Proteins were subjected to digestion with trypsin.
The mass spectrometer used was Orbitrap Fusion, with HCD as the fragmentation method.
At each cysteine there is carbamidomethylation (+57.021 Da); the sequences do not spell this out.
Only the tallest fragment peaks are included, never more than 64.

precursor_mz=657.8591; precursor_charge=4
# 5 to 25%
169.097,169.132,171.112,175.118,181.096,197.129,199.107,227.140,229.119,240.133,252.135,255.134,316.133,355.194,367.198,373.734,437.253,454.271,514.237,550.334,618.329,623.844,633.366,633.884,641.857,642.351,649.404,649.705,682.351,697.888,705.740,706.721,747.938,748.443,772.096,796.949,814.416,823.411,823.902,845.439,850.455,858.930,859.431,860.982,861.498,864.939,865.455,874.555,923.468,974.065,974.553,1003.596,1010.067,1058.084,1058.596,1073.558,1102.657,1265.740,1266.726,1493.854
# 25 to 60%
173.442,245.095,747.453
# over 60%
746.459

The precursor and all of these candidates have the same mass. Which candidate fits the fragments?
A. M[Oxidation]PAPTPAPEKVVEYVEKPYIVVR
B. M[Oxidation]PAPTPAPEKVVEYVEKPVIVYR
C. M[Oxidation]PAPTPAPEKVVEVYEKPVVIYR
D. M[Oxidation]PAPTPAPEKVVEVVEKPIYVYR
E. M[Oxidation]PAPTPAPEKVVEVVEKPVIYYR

M[Oxidation]PAPTPAPEKVVEYVEKPVIVYR, labeled B. Matched b and y ion counts: 20 for A, 22 for B, 20 for C, 15 for D and 14 for E.

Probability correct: 0.95
Lower-ranked matches: MP[Oxidation]APTPAPEKVVEYVEKPVIVYR (0.05)
Peak annotations under the best match: 169.097 PA internal, 169.132 PV-CO internal, 171.112 PT-CO internal, 175.118 y1, 181.096 b2-CH4SO, 197.129 PV internal, 199.107 PT internal, 229.119 VE internal, 245.095 b2, 252.135 b3-CH4SO, 316.133 b3, 367.198 PAPT internal, 373.734 y6^2, 437.253 y3, 514.237 b5, 550.334 y4, 618.329 b7-CH4SO, 633.366 y10^2, 641.857 prec-CH4SO^4, 649.404 y5, 649.705 y16^3, 682.351 b13^2, 697.888 y11^2, 705.740 y18^3, 746.459 y6, 796.949 y13^2, 874.555 y7, 974.065 y16^2, 1003.596 y8, 1058.084 y18^2, 1102.657 y9, 1265.740 y10, 1493.854 y12